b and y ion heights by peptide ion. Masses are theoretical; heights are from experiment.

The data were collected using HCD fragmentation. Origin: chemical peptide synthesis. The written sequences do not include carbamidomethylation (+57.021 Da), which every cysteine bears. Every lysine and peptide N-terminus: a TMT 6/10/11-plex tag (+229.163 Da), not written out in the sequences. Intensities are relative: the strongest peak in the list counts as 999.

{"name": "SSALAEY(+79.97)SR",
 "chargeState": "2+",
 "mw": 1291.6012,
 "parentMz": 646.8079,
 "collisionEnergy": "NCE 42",
 "msms": [[175.1190,999,"y1"],[262.1510,200,"y2"],[317.2022,430,"b1"],[404.2343,440,"b2"],[475.2714,989,"b3"],[505.1806,380,"y3"],[588.3555,909,"b4"],[634.2232,110,"y4"],[659.3926,679,"b5"],[705.2604,290,"y5"],[788.4351,460,"b6"],[818.3444,130,"y6"],[889.3815,120,"y7"],[976.4136,150,"y8"],[1031.4648,30,"b7"]]}

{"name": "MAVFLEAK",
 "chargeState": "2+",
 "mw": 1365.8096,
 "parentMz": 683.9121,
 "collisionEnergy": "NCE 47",
 "msms": [[361.2107,879,"b1"],[376.2757,270,"y1"],[432.2478,999,"b2"],[447.3128,270,"y2"],[531.3162,509,"b3"],[576.3555,110,"y3"],[678.3846,240,"b4"],[689.4395,70,"y4"],[791.4687,60,"b5"],[836.5079,50,"y5"],[920.5113,30,"b6"],[935.5764,20,"y6"],[1006.6135,10,"y7"]]}

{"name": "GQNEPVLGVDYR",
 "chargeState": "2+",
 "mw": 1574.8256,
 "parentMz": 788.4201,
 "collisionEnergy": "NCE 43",
 "msms": [[175.1190,240,"y1"],[287.1917,100,"b1"],[338.1823,999,"y2"],[415.2502,110,"b2"],[453.2092,10,"y3"],[529.2932,150,"b3"],[609.2991,20,"y5"],[658.3358,170,"b4"],[722.3832,10,"y6"],[755.3885,50,"b5"],[854.4570,60,"b6"],[918.5043,60,"y8"],[967.5410,20,"b7"],[1024.5625,20,"b8"]]}

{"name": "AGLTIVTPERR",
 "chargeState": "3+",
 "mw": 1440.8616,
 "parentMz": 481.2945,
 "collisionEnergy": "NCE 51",
 "msms": [[166.1137,90,"y2(2+)"],[175.1190,769,"y1"],[279.1613,50,"y4(2+)"],[301.2073,290,"b1"],[331.2201,40,"y2"],[358.2288,999,"b2"],[471.3128,919,"b3"],[557.3154,60,"y4"],[572.3605,569,"b4"],[685.4446,50,"b5"]]}

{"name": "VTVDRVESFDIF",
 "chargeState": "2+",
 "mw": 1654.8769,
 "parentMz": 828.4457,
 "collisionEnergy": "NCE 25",
 "msms": [[166.0863,10,"y1"],[279.1703,30,"y2"],[329.2386,90,"b1"],[430.2863,10,"b2"],[514.8005,100,"b7(2+)"],[529.3547,10,"b3"],[558.3165,20,"b8(2+)"],[631.8508,40,"b9(2+)"],[644.3817,130,"b4"],[689.3642,999,"b10(2+)"],[745.9062,460,"b11(2+)"],[1012.5098,70,"y8"],[1327.6528,40,"y11"],[1377.7212,20,"b10"]]}

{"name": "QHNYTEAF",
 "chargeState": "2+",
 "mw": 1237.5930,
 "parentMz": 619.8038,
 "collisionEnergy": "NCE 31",
 "msms": [[166.0863,435,"y1"],[237.1234,223,"y2"],[358.2288,200,"b1"],[386.7006,682,"b4(2+)"],[437.2245,493,"b5(2+)"],[495.2877,517,"b2"],[501.7458,999,"b6(2+)"],[537.2643,482,"b7(2+)"],[609.3306,588,"b3"],[772.3940,423,"b4"],[873.4417,235,"b5"],[1002.4843,247,"b6"],[1073.5214,82,"b7"]]}

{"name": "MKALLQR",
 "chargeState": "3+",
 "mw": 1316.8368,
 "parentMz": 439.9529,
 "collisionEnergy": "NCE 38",
 "msms": [[175.1190,599,"y1"],[303.1775,50,"y2"],[359.7379,140,"b2(2+)"],[361.2107,70,"b1"],[395.2565,500,"b3(2+)"],[416.2616,80,"y3"],[451.7985,999,"b4(2+)"],[479.3240,150,"y6(2+)"],[508.3405,410,"b5(2+)"],[529.3456,50,"y4"],[572.3698,210,"b6(2+)"],[600.3828,90,"y5"],[718.4686,20,"b2"],[789.5057,10,"b3"],[902.5898,20,"b4"]]}

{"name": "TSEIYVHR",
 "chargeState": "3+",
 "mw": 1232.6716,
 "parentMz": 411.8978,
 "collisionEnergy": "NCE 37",
 "msms": [[156.5926,40,"y2(2+)"],[175.1190,360,"y1"],[206.1268,20,"y3(2+)"],[312.1779,240,"y2"],[331.2179,120,"b1"],[411.2463,330,"y3"],[418.2499,300,"b2"],[530.2872,10,"b7(2+)"],[547.2925,999,"b3"],[574.3096,440,"y4"],[660.3766,200,"b4"],[687.3937,40,"y5"],[823.4399,30,"b5"]]}

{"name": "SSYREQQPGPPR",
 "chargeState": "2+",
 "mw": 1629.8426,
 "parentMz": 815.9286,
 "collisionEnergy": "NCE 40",
 "msms": [[175.1190,999,"y1"],[317.2022,265,"b1"],[369.2245,234,"y3"],[404.2343,203,"b2"],[523.2987,843,"y5"],[532.7834,219,"y9(2+)"],[554.7828,359,"b7(2+)"],[567.2976,234,"b3"],[631.8200,749,"b9(2+)"],[651.3573,187,"y6"],[728.8727,281,"b11(2+)"],[779.4158,546,"y7"],[908.4584,343,"y8"],[980.4999,281,"b6"],[1108.5585,406,"b7"],[1262.6327,453,"b9"]]}

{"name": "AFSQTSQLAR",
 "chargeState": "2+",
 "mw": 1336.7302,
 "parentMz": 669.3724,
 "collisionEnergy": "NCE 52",
 "msms": [[175.1190,999,"y1"],[246.1561,150,"y2"],[301.2073,839,"b1"],[359.2401,90,"y3"],[448.2757,579,"b2"],[487.2987,40,"y4"],[535.3077,490,"b3"],[574.3307,70,"y5"],[663.3663,330,"b4"],[675.3784,40,"y6"],[764.4140,100,"b5"],[803.4370,30,"y7"],[851.4460,50,"b6"],[890.4690,20,"y8"]]}

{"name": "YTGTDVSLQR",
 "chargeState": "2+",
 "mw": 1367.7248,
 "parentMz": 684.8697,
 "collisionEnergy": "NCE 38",
 "msms": [[175.1190,595,"y1"],[303.1775,71,"y2"],[393.2336,333,"b1"],[416.2616,48,"y3"],[494.2812,95,"b2"],[503.2936,71,"y4"],[551.3027,95,"b3"],[602.3621,999,"y5"],[652.3503,71,"b4"],[717.3890,48,"y6"],[767.3773,975,"b5"],[866.4457,238,"b6"],[875.4581,190,"y8"],[953.4777,333,"b7"],[976.5058,309,"y9"],[1066.5618,95,"b8"],[1194.6204,119,"b9"]]}

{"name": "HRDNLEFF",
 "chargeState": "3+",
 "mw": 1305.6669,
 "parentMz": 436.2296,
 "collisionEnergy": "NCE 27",
 "msms": [[166.0863,260,"y1"],[313.1547,60,"y2"],[319.6822,30,"b3(2+)"],[376.7037,40,"b4(2+)"],[433.2457,100,"b5(2+)"],[497.7670,999,"b6(2+)"],[571.3012,440,"b7(2+)"],[994.5267,30,"b6"]]}